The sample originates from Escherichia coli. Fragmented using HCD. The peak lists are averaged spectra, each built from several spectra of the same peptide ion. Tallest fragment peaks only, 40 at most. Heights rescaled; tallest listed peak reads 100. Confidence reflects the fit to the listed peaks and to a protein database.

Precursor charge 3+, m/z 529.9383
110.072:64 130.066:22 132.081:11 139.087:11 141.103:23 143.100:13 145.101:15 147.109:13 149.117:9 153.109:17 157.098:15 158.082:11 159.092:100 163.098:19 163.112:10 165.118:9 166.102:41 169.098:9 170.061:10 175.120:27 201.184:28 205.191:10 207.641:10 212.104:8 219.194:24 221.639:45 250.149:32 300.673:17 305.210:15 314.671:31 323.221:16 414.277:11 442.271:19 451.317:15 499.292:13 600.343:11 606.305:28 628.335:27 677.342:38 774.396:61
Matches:
* [iTRAQ8plex]-HGEWPAGTC[Carbamidomethyl]IR [99%]
Molecular formula: C62[13C]7H106N21[15N]O19S
Explained intensity: 61%
Backbone bonds with an ion: 7 of 10
Protein: Molybdopterin molybdenumtransferase (moeA, P12281)
Residues: 87-97
Residues the ladder does not order: G7-I10
Marked peaks: 110.07 imm(H), 141.10 internal-PA-CO, 159.09 imm(W), 169.10 internal-PA, 175.12 y1, 221.64 b1++, 250.15 b2++, 305.21 intact tag, 314.67 b3++, 414.28 a1, 442.27 b1, 499.29 b2, 600.34 a3, 606.31 y5, 628.34 b3, 677.34 y6, 774.40 y7